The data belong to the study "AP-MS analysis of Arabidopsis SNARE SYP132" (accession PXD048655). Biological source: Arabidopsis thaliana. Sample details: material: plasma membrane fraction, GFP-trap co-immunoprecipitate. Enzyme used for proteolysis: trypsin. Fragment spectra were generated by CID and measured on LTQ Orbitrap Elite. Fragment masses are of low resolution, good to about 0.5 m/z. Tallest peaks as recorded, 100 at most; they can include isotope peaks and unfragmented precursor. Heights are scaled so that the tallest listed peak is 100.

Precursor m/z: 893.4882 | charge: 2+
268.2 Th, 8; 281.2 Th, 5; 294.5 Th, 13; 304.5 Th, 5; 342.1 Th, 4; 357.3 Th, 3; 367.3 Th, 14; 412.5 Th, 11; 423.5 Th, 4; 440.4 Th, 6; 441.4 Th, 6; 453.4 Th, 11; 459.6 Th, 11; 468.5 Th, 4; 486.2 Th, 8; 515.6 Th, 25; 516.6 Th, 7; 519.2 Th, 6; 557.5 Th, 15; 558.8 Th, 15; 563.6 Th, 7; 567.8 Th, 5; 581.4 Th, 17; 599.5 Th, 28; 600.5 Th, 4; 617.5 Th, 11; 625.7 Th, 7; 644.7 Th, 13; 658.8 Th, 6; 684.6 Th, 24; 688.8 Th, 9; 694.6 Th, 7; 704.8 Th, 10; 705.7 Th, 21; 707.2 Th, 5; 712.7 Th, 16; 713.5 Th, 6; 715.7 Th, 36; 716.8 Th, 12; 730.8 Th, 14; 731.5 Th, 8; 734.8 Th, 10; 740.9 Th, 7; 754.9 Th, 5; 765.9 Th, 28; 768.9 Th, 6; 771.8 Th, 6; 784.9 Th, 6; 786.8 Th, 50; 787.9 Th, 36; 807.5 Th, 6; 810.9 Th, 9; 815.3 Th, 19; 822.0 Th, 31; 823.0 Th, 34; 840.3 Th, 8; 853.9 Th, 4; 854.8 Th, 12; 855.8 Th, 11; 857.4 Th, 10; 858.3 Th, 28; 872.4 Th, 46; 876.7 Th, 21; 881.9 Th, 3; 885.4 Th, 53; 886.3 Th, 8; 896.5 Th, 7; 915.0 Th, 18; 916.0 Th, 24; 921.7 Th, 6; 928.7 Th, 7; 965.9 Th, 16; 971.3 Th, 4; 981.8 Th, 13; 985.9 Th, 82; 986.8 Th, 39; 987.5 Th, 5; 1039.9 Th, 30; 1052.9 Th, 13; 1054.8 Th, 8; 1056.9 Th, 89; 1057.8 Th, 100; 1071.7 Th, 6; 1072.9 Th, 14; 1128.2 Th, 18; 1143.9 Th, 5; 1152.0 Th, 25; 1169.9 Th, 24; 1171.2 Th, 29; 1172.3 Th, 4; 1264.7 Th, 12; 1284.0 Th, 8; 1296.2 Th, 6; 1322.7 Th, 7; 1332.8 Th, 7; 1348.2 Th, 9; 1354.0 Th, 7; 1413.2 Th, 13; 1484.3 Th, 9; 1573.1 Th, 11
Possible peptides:
* TGSELEIAAQAAEVLRK (98%)
Molecular formula: C76H132N22O27 | Calculated monoisotopic mass: 1784.9632 Da | Mass error: -0.8 ppm | Share of listed intensity explained: 29% | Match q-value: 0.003 | Termini: one end was not made by the enzyme | Residues whose order the peaks leave open: T1-E6, A9-Q10, V14-K17
Explained peaks: 357.3 [b4-H2O] | 515.6 [y4] | 516.6 [y4 isotope] | 599.5 [b6-H2O] | 617.5 [b6] | 644.7 [y5] | 712.7 [b7-H2O] | 713.5 [b7-H2O isotope] | 715.7 [y6] | 716.8 [y6 isotope] | 786.8 [y7] | 985.9 [y9] | 986.8 [y9 isotope] | 1054.8 [b11-NH3] | 1056.9 [y10] | 1071.7 [b11] | 1169.9 [y11] | 1354.0 [b14-NH3]